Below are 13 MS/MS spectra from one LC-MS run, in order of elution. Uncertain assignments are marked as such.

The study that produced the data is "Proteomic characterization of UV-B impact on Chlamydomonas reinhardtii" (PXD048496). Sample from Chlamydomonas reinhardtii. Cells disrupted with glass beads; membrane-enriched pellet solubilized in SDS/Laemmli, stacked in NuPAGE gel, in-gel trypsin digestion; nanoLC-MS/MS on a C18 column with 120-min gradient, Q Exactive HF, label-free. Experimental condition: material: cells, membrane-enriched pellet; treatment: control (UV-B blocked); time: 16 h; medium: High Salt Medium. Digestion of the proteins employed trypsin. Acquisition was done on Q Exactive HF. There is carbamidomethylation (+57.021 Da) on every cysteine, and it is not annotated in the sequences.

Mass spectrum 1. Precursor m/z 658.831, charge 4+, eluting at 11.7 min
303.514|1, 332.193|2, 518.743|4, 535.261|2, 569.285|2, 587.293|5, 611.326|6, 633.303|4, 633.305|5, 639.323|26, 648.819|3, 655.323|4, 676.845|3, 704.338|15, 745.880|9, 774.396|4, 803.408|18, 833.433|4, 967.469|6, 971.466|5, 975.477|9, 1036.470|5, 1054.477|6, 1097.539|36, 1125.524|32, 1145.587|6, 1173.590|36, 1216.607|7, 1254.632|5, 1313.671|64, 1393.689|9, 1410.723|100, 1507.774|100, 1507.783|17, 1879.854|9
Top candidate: GRPEGAAPSSGSAPPPASGGGGAYRPPAR - 90%
Modifications: none | Protein match: Eukaryotic translation initiation factor 3 subunit A (CHLRE_13g564250v5, A0A2K3CZ51) | Protein positions: 1004-1032
Peak assignments: y12 at 1145.587 | y13 at 1216.607 | y14 at 1313.671 | y15 at 1410.723 | y16 at 1507.774 | y18²⁺ at 833.433 | b7 at 639.323 | b11 at 967.469 | b12 at 1054.477 | b13 at 1125.524 | y14-NH3²⁺ at 648.819 | y15-NH3 at 1393.689 | y16-NH3²⁺ at 745.880 | b12-H2O at 1036.470 | b12-H2O²⁺ at 518.743 | a7 at 611.326 | a13 at 1097.539
Another precursor seems to contribute: KSGVNM[Oxidation]AVPTGGSQSNIQGK/3 at m/z 659.34, with y3 at 332.193 | b6 at 633.303 | b7 at 704.338 | b8 at 803.408 | y12 at 1173.590

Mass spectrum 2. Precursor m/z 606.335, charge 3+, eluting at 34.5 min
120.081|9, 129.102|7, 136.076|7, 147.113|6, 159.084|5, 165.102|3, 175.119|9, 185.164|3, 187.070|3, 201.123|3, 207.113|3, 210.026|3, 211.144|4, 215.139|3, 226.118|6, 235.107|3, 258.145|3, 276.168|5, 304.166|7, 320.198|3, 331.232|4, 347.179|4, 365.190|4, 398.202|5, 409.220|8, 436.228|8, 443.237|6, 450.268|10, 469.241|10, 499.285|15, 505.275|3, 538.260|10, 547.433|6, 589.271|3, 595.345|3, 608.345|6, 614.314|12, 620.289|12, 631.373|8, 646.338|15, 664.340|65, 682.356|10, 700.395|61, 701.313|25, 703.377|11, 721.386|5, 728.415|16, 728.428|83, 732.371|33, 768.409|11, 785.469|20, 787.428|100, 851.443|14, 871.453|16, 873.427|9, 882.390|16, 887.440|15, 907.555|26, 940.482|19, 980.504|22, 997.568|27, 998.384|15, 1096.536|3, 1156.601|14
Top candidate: NIHALDPQSIPTQAALK - 90%
Modifications: none
Peak assignments: y1 at 147.113 | y3 at 331.232 | y6 at 631.373 | y7 at 728.428 | b3 at 365.190 | b4 at 436.228 | b6 at 664.340 | y1-H2O at 129.102 | b3-H2O at 347.179 | b6-H2O at 646.338 | b8-H2O at 871.453 | int. PTQA at 398.202 | int. PTQAA at 469.241

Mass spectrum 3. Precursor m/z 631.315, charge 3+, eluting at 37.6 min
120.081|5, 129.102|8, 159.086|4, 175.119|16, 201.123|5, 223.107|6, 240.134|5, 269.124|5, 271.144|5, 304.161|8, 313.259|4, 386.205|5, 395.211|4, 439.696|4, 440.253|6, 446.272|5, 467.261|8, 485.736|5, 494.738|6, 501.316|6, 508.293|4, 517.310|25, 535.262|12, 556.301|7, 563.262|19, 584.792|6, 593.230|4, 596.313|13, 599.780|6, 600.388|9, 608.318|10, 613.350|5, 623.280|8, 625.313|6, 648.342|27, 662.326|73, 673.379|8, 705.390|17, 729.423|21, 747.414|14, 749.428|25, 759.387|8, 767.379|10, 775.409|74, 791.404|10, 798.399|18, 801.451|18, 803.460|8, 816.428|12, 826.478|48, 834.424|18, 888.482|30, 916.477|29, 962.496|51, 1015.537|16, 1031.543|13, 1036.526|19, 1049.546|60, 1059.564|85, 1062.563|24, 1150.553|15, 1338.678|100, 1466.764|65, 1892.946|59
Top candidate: [Gln->pyro-Glu]-QNAEKFEERDFQVLR - 99%
Modifications: cyclisation to pyroglutamate on the N-terminus | Protein match: V-type proton ATPase subunit H (CHLRE_01g027800v5, A8HQ97) | Protein positions: 370-384
Peak assignments: y1 at 175.119 | y7²⁺ at 467.261 | y8 at 1062.563 | y9²⁺ at 596.313 | y10 at 1338.678 | y11 at 1466.764 | y12²⁺ at 798.399 | y7-NH3 at 916.477 | a3 at 269.124 | prec-H2O³⁺ at 625.313 | immonium F at 120.081

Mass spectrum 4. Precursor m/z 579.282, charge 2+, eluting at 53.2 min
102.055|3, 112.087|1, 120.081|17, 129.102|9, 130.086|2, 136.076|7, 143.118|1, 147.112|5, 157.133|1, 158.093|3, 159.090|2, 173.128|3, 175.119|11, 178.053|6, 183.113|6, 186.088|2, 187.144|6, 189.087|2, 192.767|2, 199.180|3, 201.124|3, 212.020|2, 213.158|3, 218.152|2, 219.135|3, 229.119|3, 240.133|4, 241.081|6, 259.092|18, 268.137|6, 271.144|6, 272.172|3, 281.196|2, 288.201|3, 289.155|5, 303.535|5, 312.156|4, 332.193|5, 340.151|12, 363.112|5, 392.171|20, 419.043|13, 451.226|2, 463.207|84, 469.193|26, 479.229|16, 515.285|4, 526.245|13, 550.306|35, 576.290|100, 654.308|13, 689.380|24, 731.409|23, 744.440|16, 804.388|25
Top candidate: [Gln->pyro-Glu]-QVEELIAGCR - 98%
Modifications: cyclisation to pyroglutamate on the N-terminus | Protein match: NADP-dependent oxidoreductase domain-containing protein (CHLRE_10g432900v5, A0A2K3D9Z5) | Protein positions: 259-268
Peak assignments: y1 at 175.119 | y3 at 392.171 | y4 at 463.207 | y5 at 576.290 | y6 at 689.380 | b3 at 340.151 | b4 at 469.193 | y1-NH3 at 158.093 | a2 at 183.113 | a3 at 312.156 | int. VE-CO at 201.124 | int. VE at 229.119 | int. EE-H2O at 241.081 | int. EE at 259.092 | immonium E at 102.055 | immonium R-NH3 at 112.087

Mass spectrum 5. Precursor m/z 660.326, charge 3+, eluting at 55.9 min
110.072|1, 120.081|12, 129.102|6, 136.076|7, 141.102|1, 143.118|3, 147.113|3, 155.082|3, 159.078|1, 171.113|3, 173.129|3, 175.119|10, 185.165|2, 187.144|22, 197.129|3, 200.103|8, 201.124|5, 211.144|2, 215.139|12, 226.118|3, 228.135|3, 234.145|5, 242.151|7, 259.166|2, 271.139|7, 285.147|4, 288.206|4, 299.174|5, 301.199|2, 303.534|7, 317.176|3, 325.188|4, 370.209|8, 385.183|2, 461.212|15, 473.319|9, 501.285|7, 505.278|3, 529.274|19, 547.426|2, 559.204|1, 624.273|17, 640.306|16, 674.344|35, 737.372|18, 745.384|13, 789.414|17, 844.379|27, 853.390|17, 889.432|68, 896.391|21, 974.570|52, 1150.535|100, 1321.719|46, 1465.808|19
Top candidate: GAAAVISCVGGFGSAEEQLR - 90%
Modifications: only the fixed ones | Protein match: NAD-dependent epimerase/dehydratase domain-containing protein (CHLRE_03g199150v5, A0A2K3DZJ9) | Protein positions: 118-137
Peak assignments: y1 at 175.119 | y2 at 288.206 | y5 at 674.344 | y6 at 745.384 | y8 at 889.432 | y11 at 1150.535 | b3 at 200.103 | b4 at 271.139 | b5 at 370.209 | int. AAV at 242.151 | immonium F at 120.081

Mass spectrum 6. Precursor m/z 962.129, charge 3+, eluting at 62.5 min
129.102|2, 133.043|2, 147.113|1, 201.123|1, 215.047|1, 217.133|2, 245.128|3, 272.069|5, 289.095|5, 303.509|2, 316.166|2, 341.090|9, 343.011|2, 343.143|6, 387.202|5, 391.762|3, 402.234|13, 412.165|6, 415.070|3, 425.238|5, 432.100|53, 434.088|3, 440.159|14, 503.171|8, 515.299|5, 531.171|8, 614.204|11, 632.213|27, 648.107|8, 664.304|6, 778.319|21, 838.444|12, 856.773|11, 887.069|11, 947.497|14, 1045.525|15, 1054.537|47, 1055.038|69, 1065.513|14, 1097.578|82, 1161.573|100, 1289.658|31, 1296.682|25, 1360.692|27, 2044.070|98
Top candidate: CQCVTQPFSTPFAAKPVVTTM[Oxidation]DGPTK - 90%
Modifications: oxidation on M21
Peak assignments: y1 at 147.113 | y4 at 402.234 | y6 at 664.304 | y11 at 1161.573 | y12 at 1289.658 | y13 at 1360.692 | y16²⁺ at 838.444 | y20²⁺ at 1054.537 | b2 at 289.095 | y1-H2O at 129.102 | y11-CH4SO at 1097.578 | y20-CH4SO at 2044.070 | y20-H2O²⁺ at 1045.525 | b2-NH3 at 272.069 | b3-NH3 at 432.100 | b4-NH3 at 531.171 | b5-NH3 at 632.213 | a1 at 133.043 | int. VT at 201.123 | int. PF-CO at 217.133 | int. PF at 245.128 | int. PFA at 316.166 | int. PFAA at 387.202 | int. PFAAK at 515.299 | y20²⁺ 13C at 1055.038

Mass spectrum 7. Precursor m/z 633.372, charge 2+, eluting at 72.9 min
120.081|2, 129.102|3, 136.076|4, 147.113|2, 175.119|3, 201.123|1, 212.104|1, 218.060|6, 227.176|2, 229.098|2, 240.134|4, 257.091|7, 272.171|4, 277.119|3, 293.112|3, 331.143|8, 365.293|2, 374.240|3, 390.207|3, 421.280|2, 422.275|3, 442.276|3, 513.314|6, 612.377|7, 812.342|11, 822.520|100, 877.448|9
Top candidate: GCLLPLVAPLGR - 99%
Modifications: only the fixed ones | Protein match: Uncharacterized protein (CHLRE_01g057061v5, A0A2K3E8F3) | Protein positions: 450-461
Peak assignments: y1 at 175.119 | y4 at 442.276 | y5 at 513.314 | y6 at 612.377 | y8 at 822.520 | b2 at 218.060 | b3 at 331.143 | int. LL at 227.176

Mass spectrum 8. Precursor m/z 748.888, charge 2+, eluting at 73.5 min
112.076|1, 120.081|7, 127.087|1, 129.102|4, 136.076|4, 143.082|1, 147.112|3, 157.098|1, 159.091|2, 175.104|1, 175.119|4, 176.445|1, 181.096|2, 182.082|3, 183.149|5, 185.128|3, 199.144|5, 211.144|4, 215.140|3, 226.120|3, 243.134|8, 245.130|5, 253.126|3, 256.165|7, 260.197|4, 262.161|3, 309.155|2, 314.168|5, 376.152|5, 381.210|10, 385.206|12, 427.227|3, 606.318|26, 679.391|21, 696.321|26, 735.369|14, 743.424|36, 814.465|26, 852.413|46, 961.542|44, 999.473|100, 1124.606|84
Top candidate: AALELFGVDEASFK - 99%
Modifications: none | Protein match: Phosphodiesterase (CHLRE_07g342350v5, A0A2K3DKM3) | Protein positions: 38-51
Peak assignments: y1 at 147.112 | y3 at 381.210 | y6 at 696.321 | y8 at 852.413 | y9 at 999.473 | b2 at 143.082 | b3 at 256.165 | b4 at 385.206 | y1-H2O at 129.102 | int. ALE at 314.168 | immonium F at 120.081

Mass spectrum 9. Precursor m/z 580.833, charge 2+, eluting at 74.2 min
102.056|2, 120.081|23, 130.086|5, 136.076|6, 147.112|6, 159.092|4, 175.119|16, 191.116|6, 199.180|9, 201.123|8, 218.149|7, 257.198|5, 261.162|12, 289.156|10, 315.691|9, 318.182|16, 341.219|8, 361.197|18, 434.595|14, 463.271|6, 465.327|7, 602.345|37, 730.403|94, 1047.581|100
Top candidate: IGFIQQLWR - 99%
Modifications: none
Peak assignments: y1 at 175.119 | y2 at 361.197 | y4 at 602.345 | y5 at 730.403 | y8 at 1047.581 | b3 at 318.182 | int. FI at 261.162 | immonium F at 120.081 | immonium W at 159.092

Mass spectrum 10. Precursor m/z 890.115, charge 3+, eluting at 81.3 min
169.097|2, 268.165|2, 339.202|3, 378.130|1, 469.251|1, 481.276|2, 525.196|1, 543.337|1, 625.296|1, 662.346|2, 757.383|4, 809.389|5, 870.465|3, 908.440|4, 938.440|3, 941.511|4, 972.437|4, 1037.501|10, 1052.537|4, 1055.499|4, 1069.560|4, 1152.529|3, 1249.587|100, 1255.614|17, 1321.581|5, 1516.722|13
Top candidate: AAPLQPSAPLTSTISNFYM[Oxidation]TDAISR - 60%
Peak assignments: y6 at 662.346 | y7 at 809.389 | y8 at 972.437 | b5 at 481.276 | y13-H2O at 1516.722 | y19-NH3²⁺ at 1037.501

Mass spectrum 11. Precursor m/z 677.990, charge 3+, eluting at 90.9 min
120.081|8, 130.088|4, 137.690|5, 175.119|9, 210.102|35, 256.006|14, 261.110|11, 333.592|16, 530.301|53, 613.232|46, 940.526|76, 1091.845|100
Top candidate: [Gln->pyro-Glu]-QLCNNAGFDATDVLNQLR - 60%
Peak assignments: y1 at 175.119 | y4 at 530.301 | b5 at 613.232 | y8-H2O at 940.526 | immonium F at 120.081

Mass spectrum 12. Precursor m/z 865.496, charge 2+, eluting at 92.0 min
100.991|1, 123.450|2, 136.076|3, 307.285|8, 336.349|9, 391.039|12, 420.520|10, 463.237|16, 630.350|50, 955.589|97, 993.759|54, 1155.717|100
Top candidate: FGELQSLLLVPVSTAR - 60%
Peak assignments: y6 at 630.350 | y9 at 955.589 | y11 at 1155.717

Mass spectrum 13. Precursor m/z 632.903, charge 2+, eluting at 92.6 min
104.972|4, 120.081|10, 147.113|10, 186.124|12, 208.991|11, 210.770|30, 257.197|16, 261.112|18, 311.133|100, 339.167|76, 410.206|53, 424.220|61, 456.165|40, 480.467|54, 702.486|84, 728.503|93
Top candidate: [Gln->pyro-Glu]-QAQLLLGIIGKK - 90%
Modifications: cyclisation to pyroglutamate on the N-terminus | Protein match: Mitochondrial NADH:ubiquinone oxidoreductase 23 kDa subunit (CHLRE_14g617826v5, Q6QAY4) | Protein positions: 89-100
Peak assignments: y1 at 147.113 | y7 at 728.503 | b3 at 311.133 | b4 at 424.220 | y2-H2O at 257.197